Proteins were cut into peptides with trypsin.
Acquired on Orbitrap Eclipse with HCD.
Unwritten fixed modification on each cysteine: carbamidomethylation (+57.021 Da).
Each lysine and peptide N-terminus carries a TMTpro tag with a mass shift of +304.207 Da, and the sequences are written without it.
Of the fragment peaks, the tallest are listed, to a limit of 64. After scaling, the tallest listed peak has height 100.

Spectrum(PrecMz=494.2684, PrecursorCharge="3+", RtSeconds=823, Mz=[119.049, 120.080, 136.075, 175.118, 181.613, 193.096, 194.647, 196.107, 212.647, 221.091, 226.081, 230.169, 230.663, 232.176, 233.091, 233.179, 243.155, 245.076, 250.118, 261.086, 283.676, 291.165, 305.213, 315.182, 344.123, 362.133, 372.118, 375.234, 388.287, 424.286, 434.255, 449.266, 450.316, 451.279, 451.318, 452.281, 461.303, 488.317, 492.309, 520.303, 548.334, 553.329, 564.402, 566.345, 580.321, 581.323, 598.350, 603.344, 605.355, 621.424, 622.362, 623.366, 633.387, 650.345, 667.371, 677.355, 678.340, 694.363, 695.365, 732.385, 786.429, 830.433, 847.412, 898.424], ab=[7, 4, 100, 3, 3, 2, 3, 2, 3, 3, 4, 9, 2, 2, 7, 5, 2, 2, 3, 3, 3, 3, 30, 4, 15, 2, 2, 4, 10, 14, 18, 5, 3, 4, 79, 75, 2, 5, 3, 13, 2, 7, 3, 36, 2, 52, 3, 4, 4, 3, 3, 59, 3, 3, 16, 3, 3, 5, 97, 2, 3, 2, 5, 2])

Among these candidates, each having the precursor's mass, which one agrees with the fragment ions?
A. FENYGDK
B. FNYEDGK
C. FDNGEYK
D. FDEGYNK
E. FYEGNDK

A, namely FENYGDK. b and y ions matched: 8 for A, 3 for B, 2 for C, 2 for D and 4 for E.

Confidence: 0.99
Annotation: 451.32 -> y1 | 566.35 -> y2 | 283.68 -> y2 2+ | 623.37 -> y3 | 786.43 -> y4 | 452.28 -> b1 | 581.32 -> b2 | 695.37 -> b3 | 548.33 -> y2-H2O | 605.36 -> y3-H2O | 677.36 -> b3-H2O | 678.34 -> b3-NH3 | 898.42 -> b5-NH3 | 424.29 -> a1 | 553.33 -> a2 | 667.37 -> a3 | 193.10 -> internal-YG-CO | 221.09 -> internal-YG | 120.08 -> immonium F | 136.08 -> immonium Y | 305.21 -> cleaved tag